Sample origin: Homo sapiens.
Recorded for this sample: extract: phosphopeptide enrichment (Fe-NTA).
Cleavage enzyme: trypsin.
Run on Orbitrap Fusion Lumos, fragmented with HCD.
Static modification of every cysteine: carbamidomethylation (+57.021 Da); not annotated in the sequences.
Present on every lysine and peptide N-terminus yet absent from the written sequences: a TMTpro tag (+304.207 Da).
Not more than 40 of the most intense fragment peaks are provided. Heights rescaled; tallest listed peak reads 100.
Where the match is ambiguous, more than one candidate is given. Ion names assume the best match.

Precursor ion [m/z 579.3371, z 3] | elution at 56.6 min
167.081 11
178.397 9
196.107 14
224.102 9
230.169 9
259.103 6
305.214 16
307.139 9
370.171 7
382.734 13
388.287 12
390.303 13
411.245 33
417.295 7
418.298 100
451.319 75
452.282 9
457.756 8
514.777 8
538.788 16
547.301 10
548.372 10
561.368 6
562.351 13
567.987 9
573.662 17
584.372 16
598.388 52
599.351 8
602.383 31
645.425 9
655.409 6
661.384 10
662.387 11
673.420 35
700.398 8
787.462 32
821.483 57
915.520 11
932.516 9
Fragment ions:
m/z 167.081: int(S(-h2o)P)
m/z 224.102: int(GS(-h2o)P)
m/z 305.214: whole tag
m/z 370.171: int(PSAN)
m/z 382.734: y4++
m/z 390.303: a1+
m/z 411.245: y5++
m/z 418.298: b1+
m/z 451.319: y1+
m/z 573.662: parent-NH3+++
m/z 584.372: b3-H2O+
m/z 598.388: y2+
m/z 602.383: b3+
m/z 645.425: a4+
m/z 655.409: b4-H2O+
m/z 673.420: b4+
m/z 787.462: b5+
m/z 821.483: y5+
m/z 915.520: b6+
m/z 932.516: y6-NH3+
Rank 1: LPSANQGS(-h2o)PFK (confidence 85%); else something unlisted (confidence 15%)
Mods: dehydration on S8
Elemental formula: C67[13C]14H128N16[15N]4O21
Monoisotopic mass: 1734.9914 Da
Bond coverage: 8 of 10
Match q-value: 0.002
Source protein: N-acetyltransferase ESCO2 (ESCO2, Q56NI9)
Residues: 68-78
Stretches of unproven order: P2-S3, S8-P9